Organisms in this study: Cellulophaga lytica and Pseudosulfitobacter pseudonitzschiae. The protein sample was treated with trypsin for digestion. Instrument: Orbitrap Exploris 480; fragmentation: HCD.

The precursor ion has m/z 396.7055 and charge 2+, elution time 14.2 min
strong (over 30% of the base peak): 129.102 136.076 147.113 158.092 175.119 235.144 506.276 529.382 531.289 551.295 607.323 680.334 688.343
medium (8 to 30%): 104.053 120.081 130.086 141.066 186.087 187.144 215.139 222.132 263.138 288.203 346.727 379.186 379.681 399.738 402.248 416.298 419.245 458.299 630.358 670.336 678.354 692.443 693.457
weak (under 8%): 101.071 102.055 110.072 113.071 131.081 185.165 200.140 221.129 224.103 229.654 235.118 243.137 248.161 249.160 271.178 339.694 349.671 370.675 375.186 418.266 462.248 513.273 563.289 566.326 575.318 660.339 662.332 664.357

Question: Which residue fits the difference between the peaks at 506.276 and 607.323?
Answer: Gap 101.047: threonine (T), residue mass 101.048.

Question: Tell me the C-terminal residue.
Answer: R, arginine.

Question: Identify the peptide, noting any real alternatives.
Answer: NATSMLR - confident, 99%

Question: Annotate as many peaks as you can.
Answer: immonium M (104.053), a_2 (158.092), y_1 (175.119), b_2 (186.087), y_2-NH3 (271.178), y_2 (288.203), y_3 (419.245), y_4 (506.276), y_5 (607.323), y_6 (678.354)

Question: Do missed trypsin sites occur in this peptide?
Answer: Zero missed sites.

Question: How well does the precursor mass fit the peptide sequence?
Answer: Referenced to the computed m/z of 396.7053, the error is +0.6 ppm.

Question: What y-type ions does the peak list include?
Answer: y1, y2, y3, y4, y5 and y6.

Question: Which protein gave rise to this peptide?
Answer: PASTA domain containing protein (Celly_0564, F0RAK6, Cellulophaga lytica), residues 139 to 145.